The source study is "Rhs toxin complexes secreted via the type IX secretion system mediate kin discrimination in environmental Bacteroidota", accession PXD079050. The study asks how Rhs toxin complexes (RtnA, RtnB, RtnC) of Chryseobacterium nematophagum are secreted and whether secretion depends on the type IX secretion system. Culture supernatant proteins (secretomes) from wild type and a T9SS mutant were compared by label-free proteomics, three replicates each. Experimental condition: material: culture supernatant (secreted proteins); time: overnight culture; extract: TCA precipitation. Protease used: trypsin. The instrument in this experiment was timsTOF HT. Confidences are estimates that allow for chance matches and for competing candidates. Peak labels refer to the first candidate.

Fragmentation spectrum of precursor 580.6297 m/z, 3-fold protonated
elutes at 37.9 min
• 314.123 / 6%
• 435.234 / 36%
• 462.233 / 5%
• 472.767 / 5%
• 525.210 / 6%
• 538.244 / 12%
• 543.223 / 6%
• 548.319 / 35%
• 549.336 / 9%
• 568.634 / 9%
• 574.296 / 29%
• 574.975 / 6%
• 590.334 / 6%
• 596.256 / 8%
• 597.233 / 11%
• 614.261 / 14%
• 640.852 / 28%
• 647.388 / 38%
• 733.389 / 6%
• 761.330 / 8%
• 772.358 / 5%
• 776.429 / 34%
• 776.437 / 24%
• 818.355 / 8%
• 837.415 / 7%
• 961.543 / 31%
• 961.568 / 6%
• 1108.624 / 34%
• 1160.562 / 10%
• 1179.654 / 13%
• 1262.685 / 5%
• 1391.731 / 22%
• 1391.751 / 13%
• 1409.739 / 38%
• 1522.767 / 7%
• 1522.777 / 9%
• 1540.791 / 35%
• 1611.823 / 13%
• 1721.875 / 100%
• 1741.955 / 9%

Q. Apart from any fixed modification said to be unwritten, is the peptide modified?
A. None to report.

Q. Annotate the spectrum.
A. 435.234 [y3 +PYR] | 548.319 [y4 +L] | 647.388 [y5 +V] | 776.429 [y6 +E] | 961.543 [y8 +GK] | 1108.624 [y9 +F] | 1179.654 [y10 +A] | 590.334 [y10++] | 640.852 [y11++ +T] | 1409.739 [y12 +E] | 1540.791 [y13 +M] | 1611.823 [y14 +A] | 472.767 [y8-NH3++] | 1262.685 [y11-H2O] | 1391.731 [y12-H2O] | 1522.777 [y13-H2O] | 543.223 [b5-H2O] | 614.261 [b6-H2O] | 761.330 [b7-H2O] | 818.355 [b8-H2O] | 538.244 [b10-H2O++] | 462.233 [int(FGKE)]

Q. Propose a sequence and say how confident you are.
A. QAMETAFGKEVLPYR, probability 0.99

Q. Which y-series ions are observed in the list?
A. y3, y4, y5, y6, y8, y9, y10, y11, y12, y13 and y14.

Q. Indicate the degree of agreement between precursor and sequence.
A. With a calculated m/z of 580.6310, the error comes to -2.3 ppm.

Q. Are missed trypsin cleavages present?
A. 1, namely after K9.

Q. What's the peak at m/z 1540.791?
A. m/z 1540.791 = y13; the last 13 residues (METAFGKEVLPYR), charge 1+.